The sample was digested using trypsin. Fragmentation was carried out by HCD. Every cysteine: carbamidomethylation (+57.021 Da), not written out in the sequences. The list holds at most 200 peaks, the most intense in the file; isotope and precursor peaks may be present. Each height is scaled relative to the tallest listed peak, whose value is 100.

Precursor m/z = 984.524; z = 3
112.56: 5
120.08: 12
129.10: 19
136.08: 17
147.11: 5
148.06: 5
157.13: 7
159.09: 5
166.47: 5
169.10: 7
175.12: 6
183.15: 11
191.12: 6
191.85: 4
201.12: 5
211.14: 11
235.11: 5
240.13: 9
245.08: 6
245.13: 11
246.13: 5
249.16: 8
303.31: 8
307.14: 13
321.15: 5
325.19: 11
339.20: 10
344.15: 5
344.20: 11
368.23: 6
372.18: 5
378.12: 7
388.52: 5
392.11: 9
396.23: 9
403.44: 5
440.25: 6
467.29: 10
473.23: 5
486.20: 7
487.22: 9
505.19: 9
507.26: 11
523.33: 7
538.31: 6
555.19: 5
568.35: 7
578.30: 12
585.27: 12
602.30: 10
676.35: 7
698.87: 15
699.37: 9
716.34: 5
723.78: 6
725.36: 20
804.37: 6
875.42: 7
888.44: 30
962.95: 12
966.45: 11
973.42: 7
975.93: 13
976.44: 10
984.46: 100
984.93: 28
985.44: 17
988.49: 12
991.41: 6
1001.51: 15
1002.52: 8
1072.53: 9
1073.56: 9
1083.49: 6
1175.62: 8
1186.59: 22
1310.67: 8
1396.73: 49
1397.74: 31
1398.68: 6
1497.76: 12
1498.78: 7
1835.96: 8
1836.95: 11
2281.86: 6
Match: LAM(+15.99)GNVCILKPAAVTPLNALYFASLCK, 0.99
Bonds covered: 15 of 26; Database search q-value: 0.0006; Peptide ends: one end was not made by the enzyme; Residues whose order the peaks leave open: L1-V6, C7-I8, P11-V14, P16-L17, S24-L25
Annotated peaks: 120.08 Imm-F, 129.10 y1-H2O, 136.08 Imm-Y, 147.11 y1, 157.13 a2, 169.10 PA internal, 183.15 PL-CO internal, 201.12 VT internal, 211.14 PL internal, 240.13 PAA internal, 245.13 y4-H2O++, 307.14 y2, 325.19 b4-CH4SO, 339.20 PAAV internal, 396.23 PLNA internal, 440.25 PAAVT internal, 486.20 b5-NH3, 507.26 y4, 578.30 y5, 585.27 b6-NH3, 602.30 b6, 698.87 y12++, 699.37 y12++ 13C, 725.36 y6, 875.42 b8, 888.44 y7, 988.49 b9, 1001.51 y8, 1002.52 y8 13C, 1072.53 y9, 1175.62 y21++, 1186.59 y10, 1396.73 y12, 1397.74 y12 13C, 1497.76 y13, 1835.96 y17, 1836.95 y17 13C